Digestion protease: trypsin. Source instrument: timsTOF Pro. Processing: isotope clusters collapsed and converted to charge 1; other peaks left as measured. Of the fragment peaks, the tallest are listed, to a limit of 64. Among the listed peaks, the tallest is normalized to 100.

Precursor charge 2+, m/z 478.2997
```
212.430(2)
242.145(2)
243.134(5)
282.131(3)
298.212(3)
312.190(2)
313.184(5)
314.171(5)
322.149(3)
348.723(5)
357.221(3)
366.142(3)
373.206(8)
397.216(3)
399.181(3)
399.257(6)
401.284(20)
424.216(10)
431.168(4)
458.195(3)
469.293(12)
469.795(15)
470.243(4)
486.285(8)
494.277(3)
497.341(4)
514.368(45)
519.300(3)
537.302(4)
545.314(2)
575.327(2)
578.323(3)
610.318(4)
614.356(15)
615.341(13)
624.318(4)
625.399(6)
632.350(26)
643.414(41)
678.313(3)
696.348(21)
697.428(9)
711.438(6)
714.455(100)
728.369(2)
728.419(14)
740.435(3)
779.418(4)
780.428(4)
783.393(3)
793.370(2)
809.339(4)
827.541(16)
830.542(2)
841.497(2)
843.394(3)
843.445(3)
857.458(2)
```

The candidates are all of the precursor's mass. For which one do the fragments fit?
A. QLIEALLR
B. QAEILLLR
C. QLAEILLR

QLAEILLR, labeled C.

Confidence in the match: 0.99
Annotated peaks:
| m/z | ion |
|---|---|
| 242.15 | b2 |
| 243.13 | internal EI |
| 313.18 | b3 |
| 314.17 | internal LAE |
| 348.72 | y6-H2O(2+) |
| 401.28 | y3 |
| 424.22 | b4-H2O |
| 469.29 | precursor-H2O(2+) |
| 469.80 | precursor-NH3(2+) |
| 497.34 | y4-NH3 |
| 514.37 | y4 |
| 537.30 | b5-H2O |
| 625.40 | y5-H2O |
| 643.41 | y5 |
| 697.43 | y6-NH3 |
| 714.46 | y6 |
| 827.54 | y7 |